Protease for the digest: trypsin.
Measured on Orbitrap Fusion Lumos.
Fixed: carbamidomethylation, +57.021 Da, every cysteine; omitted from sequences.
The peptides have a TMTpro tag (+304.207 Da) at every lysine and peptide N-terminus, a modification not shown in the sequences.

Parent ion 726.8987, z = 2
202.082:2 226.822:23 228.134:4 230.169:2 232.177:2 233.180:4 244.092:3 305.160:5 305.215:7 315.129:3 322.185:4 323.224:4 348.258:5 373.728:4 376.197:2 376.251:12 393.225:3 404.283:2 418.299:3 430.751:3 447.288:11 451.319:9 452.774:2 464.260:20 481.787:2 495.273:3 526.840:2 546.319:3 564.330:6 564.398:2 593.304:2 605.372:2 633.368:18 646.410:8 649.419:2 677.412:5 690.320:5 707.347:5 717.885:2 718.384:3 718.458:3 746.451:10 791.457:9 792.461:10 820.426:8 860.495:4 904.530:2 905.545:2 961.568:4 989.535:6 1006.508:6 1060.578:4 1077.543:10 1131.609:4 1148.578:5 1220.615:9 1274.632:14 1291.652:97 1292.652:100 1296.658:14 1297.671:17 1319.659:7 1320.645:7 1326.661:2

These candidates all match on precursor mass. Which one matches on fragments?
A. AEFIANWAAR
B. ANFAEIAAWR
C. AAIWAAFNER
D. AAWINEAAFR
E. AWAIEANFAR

D; AAWINEAAFR. Match counts for b and y ions: 2 for A, 2 for B, 6 for C, 16 for D and 8 for E.

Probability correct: 99%
Matched peaks: 322.185 -> y2, 393.225 -> y3, 464.260 -> y4, 593.304 -> y5, 707.347 -> y6, 820.426 -> y7, 1006.508 -> y8, 1077.543 -> y9, 376.251 -> b1, 447.288 -> b2, 633.368 -> b3, 746.451 -> b4, 860.495 -> b5, 989.535 -> b6, 1060.578 -> b7, 1131.609 -> b8, 305.160 -> y2-NH3, 376.197 -> y3-NH3, 690.320 -> y6-NH3, 348.258 -> a1, 605.372 -> a3, 718.458 -> a4, 718.384 -> parent-NH3++, 315.129 -> internal-NEA, 305.215 -> tag ion